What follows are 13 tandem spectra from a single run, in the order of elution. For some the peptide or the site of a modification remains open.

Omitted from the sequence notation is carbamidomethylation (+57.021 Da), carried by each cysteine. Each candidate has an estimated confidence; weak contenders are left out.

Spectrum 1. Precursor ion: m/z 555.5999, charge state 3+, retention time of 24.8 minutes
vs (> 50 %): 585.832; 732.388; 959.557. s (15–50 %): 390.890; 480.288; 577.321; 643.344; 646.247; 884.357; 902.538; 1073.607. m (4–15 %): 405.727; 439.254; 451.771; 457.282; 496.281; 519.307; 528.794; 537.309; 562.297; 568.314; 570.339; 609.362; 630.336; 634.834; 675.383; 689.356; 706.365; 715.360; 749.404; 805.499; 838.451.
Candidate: no reliable match

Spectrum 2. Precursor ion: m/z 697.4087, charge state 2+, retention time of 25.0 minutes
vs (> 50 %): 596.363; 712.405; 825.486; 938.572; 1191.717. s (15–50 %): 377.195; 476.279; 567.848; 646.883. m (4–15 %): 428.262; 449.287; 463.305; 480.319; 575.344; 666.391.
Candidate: TTGPVLIHVVTEK - 0.99
Modifications: none | Theoretical neutral mass: 1392.7977 Da | Stretches of unproven order: P4-V5, V10-K13
Matched peaks:
ion	m/z
internal IHVV	449.287
internal VLIH	463.305
y4	476.279
y10²⁺	567.848
y5	575.344
y11²⁺	596.363
y12²⁺	646.883
y6	712.405
y7	825.486
y8	938.572
y11	1191.717

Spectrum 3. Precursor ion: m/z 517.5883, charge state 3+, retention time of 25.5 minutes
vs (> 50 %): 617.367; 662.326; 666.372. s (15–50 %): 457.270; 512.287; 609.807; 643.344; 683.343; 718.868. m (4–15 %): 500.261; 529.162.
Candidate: NAFDDEKNPYLPK - 0.85; anything else - 0.15
Modifications: none | Theoretical neutral mass: 1549.7413 Da | Stretches of unproven order: D4-N8, P9-K13
Matched peaks:
ion	m/z
y10²⁺	609.807
y5	617.367
y11²⁺	683.343
y12²⁺	718.868

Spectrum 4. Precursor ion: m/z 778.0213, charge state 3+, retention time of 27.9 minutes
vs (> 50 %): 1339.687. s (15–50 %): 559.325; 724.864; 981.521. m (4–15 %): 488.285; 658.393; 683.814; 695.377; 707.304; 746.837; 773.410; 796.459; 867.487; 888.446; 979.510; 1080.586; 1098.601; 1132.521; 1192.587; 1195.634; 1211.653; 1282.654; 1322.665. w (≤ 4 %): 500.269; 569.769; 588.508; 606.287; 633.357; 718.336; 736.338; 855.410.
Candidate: AIKEELGDNDDDEDDVAALER - 0.90
Modifications: none | Theoretical neutral mass: 2331.0350 Da | Stretches of unproven order: A1-D11, D12-E13, A18-R21
Matched peaks:
ion	m/z
y4	488.285
y5	559.325
y6	658.393
y8	888.446
y10	1132.521

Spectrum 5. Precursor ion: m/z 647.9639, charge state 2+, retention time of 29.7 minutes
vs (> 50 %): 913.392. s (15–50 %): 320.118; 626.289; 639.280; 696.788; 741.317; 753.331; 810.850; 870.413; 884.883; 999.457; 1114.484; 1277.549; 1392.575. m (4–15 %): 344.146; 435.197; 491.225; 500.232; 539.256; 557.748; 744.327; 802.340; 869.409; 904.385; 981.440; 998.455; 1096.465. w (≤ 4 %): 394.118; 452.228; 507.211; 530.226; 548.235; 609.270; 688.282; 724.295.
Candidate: no peptide assigned

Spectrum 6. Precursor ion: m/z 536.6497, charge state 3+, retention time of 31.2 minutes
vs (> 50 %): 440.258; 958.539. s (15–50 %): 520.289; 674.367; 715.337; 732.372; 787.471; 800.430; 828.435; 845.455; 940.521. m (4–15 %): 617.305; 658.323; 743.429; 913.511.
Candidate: LLGKFDLNGIPPAPR - 0.60; anything else - 0.40
Matched peaks:
ion	m/z
y4	440.258
y5-NH3	520.289
b7	787.471
b9-H2O	940.521
b9	958.539

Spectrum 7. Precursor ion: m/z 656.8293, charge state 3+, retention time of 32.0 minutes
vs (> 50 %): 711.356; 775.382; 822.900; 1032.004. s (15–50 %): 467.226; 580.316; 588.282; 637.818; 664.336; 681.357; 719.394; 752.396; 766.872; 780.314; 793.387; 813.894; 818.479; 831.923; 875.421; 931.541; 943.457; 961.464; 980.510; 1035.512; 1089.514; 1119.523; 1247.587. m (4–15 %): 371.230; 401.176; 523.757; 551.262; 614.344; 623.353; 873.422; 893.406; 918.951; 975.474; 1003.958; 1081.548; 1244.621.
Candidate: no peptide assigned

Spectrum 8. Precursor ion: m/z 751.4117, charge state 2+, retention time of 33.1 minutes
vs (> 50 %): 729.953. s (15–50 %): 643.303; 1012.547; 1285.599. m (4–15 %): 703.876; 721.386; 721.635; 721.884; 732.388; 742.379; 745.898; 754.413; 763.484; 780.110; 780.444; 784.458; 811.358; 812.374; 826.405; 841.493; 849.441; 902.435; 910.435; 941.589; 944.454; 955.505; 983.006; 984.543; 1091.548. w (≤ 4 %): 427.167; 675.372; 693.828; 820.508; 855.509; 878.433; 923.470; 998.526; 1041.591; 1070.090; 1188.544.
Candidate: no confident match

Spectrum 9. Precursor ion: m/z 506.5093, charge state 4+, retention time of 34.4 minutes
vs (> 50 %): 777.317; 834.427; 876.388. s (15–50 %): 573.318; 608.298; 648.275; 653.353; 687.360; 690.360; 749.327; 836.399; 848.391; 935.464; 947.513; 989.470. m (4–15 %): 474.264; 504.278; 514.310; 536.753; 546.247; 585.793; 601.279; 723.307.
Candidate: SLGGRDFDEVLFNHFAAK - 0.90
Modifications: none | Theoretical neutral mass: 2021.9959 Da | Stretches of unproven order: S1-L2, G3-D8, E9-V10, H14-K18
Matched peaks:
ion	m/z
y8²⁺	474.264
internal FNHF	546.247
y5	573.318
y16³⁺	608.298
y6	687.360
y7	834.427
b8	848.391
y8	947.513

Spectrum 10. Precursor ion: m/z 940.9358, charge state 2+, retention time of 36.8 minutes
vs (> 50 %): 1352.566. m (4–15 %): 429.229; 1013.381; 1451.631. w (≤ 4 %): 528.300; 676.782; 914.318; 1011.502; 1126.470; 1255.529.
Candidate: unknown

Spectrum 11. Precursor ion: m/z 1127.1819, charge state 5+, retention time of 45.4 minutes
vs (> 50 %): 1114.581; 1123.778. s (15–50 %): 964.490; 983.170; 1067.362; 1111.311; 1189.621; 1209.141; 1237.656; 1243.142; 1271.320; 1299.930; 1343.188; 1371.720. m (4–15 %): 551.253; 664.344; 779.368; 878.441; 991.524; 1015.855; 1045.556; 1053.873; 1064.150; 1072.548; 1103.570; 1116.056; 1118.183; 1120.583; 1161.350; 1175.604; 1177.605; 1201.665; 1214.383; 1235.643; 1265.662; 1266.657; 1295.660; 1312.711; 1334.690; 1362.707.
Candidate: unknown

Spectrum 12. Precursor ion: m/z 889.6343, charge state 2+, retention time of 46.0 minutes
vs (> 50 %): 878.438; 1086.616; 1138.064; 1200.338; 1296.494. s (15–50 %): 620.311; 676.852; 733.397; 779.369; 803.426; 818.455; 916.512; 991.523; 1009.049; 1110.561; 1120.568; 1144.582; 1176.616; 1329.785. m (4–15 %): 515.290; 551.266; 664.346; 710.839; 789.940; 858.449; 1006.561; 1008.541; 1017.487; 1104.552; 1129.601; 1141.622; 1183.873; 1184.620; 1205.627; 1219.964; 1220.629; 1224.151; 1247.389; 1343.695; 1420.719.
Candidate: no reliable match

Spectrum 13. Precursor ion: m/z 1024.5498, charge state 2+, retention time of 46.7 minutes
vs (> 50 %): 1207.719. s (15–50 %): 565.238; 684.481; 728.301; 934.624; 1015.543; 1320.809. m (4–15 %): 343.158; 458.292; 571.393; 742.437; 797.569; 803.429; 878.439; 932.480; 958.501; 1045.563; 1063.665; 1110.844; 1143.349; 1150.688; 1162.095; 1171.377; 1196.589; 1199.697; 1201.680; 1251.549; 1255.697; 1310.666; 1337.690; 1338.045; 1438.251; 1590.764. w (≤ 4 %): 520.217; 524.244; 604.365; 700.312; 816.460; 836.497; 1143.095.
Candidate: no peptide assigned

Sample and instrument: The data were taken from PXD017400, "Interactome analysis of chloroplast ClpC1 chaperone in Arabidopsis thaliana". Sampled organism(s): Arabidopsis thaliana. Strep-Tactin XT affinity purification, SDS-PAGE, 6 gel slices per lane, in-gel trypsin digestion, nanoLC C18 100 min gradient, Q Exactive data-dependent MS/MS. The sample: material: rosette leaf, StrepTactin affinity eluate. Protease for the digest: trypsin. Instrument: Q Exactive.